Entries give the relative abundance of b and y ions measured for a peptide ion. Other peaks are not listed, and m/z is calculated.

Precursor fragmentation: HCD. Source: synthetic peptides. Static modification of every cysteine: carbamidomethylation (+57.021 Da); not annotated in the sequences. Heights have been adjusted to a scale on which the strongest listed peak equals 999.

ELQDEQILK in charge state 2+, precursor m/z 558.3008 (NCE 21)
147.113 620 y1
243.134 246 b2
260.197 472 y2
371.193 63 b3
373.281 192 y3
437.237 580 y7++
493.779 84 y8++
501.340 257 y4
630.382 220 y5
745.409 999 y6
873.468 601 y7
969.489 82 b8

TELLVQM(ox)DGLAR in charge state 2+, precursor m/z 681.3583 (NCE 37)
175.119 442 y1
231.098 999 b2
344.182 455 b3
416.262 333 y4
457.266 151 b4
531.289 147 y5
806.383 249 y7
905.451 198 y8
1018.535 167 y9

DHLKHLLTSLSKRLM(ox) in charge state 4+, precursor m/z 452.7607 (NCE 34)
166.053 114 y1
253.093 999 b2
279.137 69 y2
282.170 42 y4++
284.165 106 y7+++
316.169 100 b5++
325.686 207 y5++
366.177 320 b3
372.711 209 b6++
382.228 90 y6++
393.237 20 y10+++
425.744 186 y7++
429.253 92 b7++
435.238 212 y3
438.924 291 y11+++
476.268 549 y8++
479.777 80 b8++
481.622 61 y12+++
494.272 107 b4
510.635 20 b13+++
519.317 125 y13+++
523.293 191 b9++
532.810 457 y9++
548.330 55 b14+++
563.333 267 y4
565.003 28 y14+++
579.835 28 b10++
589.352 262 y10++
631.331 22 b5
650.365 636 y5
657.882 155 y11++
721.929 32 y12++
744.415 55 b6
763.449 95 y6
850.482 139 y7
857.499 18 b7
951.529 94 y8
1064.613 34 y9

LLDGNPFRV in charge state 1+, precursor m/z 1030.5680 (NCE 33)
513.267 42 b5
518.309 114 y4
689.373 999 y6
804.400 27 y7
913.489 71 b8

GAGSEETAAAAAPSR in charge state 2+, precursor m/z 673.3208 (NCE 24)
129.066 33 b2
175.119 25 y1
186.087 29 b3
262.151 20 y2
273.119 119 b4
359.204 999 y3
402.162 129 b5
430.241 812 y4
472.743 6 y10++
501.278 685 y5
531.205 164 b6
537.265 16 y11++
572.315 763 y6
580.781 20 y12++
609.291 54 y13++
632.252 176 b7
643.352 936 y7
644.810 15 y14++
703.289 270 b8
714.389 668 y8
774.326 239 b9
815.437 652 y9
845.364 228 b10
916.401 279 b11
944.480 433 y10
987.438 280 b12
1073.522 206 y11
1084.491 6 b13
1160.554 24 y12
1171.523 4 b14
1217.576 36 y13

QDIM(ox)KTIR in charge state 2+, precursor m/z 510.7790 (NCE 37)
175.119 999 y1
244.093 211 b2
288.203 133 y2
332.694 82 y5++
357.177 97 b3
389.251 460 y3
517.346 520 y4
664.381 197 y5

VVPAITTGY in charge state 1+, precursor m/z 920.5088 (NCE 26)
182.081 3 y1
199.144 21 b2
239.103 13 y2
296.197 23 b3
340.150 33 y3
367.234 151 b4
441.198 90 y4
480.318 235 b5
554.282 68 y5
581.366 121 b6
625.319 5 y6
682.413 66 b7
722.372 999 y7
739.435 69 b8
821.440 12 y8

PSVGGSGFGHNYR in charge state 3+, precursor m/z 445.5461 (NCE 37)
175.119 416 y1
185.092 350 b2
295.146 326 y4++
323.656 273 y5++
338.182 231 y2
397.191 186 y6++
425.701 176 y7++
452.225 512 y3
469.217 160 y8++
497.728 47 y9++
526.239 188 y10++
589.284 403 y4
646.306 999 y5
793.374 275 y6
850.395 453 y7
937.427 180 y8
994.449 198 y9
1051.470 933 y10

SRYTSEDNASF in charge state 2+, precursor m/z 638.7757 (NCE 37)
166.086 767 y1
244.140 86 b2
253.118 434 y2
407.204 58 b3
420.180 31 b7++
508.251 135 b4
512.720 163 b9++
595.283 137 b5
724.326 291 b6
839.353 999 b7
953.396 781 b8
1024.433 184 b9
1111.465 48 b10

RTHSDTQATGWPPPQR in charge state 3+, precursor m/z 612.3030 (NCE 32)
175.119 213 y1
249.145 69 y4++
297.672 375 y5++
299.141 45 b5++
400.230 83 y3
413.694 220 b7++
449.212 175 b8++
497.283 280 y4
499.736 54 b9++
528.247 76 b10++
594.336 999 y5
597.274 90 b5
669.813 44 b12++
698.322 56 b6
780.415 98 y6
826.380 57 b7
837.437 193 y7
897.417 51 b8
998.465 36 b9
1009.521 52 y9
1055.486 219 b10
1241.566 77 b11